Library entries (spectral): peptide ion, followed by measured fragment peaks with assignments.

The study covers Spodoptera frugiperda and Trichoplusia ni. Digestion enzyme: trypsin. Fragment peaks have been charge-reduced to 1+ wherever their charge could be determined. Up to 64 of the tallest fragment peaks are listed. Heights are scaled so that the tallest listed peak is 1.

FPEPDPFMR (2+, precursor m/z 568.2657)
110.072,0.029
120.081,0.252 "Imm-F"
126.055,0.010
129.066,0.030
129.102,0.060
130.087,0.024
136.076,0.030
141.102,0.011
146.060,0.020
147.076,0.017
147.113,0.031
155.118,0.010
158.092,0.018 "y1-NH3"
162.058,0.011
169.134,0.014
174.055,0.024
175.119,0.153 "y1"
183.113,0.017
183.149,0.011
185.092,0.024 "PD-CO internal"
187.144,0.018
190.053,0.104
197.129,0.013
199.108,0.239 "PE-CO internal"
199.180,0.012
200.139,0.048
201.124,0.022
209.092,0.028 "PE-H2O internal"
211.144,0.011
213.087,0.049 "PD internal"
217.134,0.168 "a2"
226.119,0.014
226.155,0.011
227.103,0.238 "PE internal"
244.166,0.014
245.128,0.149 "b2"
255.097,0.016
277.116,0.015
289.133,0.019 "y2-NH3"
302.114,0.029
306.159,0.025 "y2"
320.124,0.021
356.162,0.013 "b3-H2O"
369.200,0.036
374.171,0.046 "b3"
376.168,0.010 "PFM internal"
421.171,0.014
439.184,0.012 "PEPD internal"
453.230,0.015 "y3"
516.269,0.071
533.255,0.045 "y4-NH3"
550.281,1.000 "y4"
629.354,0.052
665.310,0.030 "y5"
762.359,0.406 "y6"
802.398,0.017
819.425,0.028
873.392,0.037 "y7-H2O"
891.402,0.072 "y7"
948.469,0.045
988.454,0.042 "y8"
1053.441,0.012
1083.439,0.011
Confidence in the match: 0.99

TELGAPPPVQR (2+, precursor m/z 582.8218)
110.072,0.050
120.081,0.035
129.102,0.264
130.086,0.100
136.076,0.054
140.071,0.039
147.113,0.153
168.066,0.031
171.113,0.086 "LG internal"
175.119,0.096 "y1"
181.061,0.056
185.092,0.055
186.123,0.043
187.144,0.046
197.129,0.037 "PV internal"
199.071,0.033
199.108,0.034
199.180,0.041
201.123,0.044
203.103,0.254 "a2"
204.134,0.152
212.103,0.056
213.087,0.045 "b2-H2O"
215.139,0.053
217.082,0.222
227.102,0.084
230.114,0.029
231.097,0.360 "b2"
242.150,0.028 "LGA internal"
245.077,0.270
257.113,0.062
260.197,0.059
294.149,0.061
302.084,0.087
312.150,0.034
319.111,0.041
325.187,0.032 "PVQ internal"
326.170,0.033 "b3-H2O"
335.175,0.130
338.181,0.065
341.146,0.057
375.101,0.029
430.142,0.058
454.230,0.034 "b5-H2O"
458.138,0.103
486.267,0.082
499.299,0.099 "y4"
541.173,0.033
561.270,0.110
579.328,0.038 "y5-NH3"
587.180,0.034
596.352,0.283 "y5"
633.378,0.029
656.377,0.034
676.378,0.084 "y6-NH3"
684.367,0.036
693.404,1.000 "y6"
713.367,0.029
720.374,0.033
743.404,0.125
764.443,0.059 "y7"
807.404,0.103
821.462,0.277 "y8"
934.547,0.131 "y9"
Confidence in the match: 0.99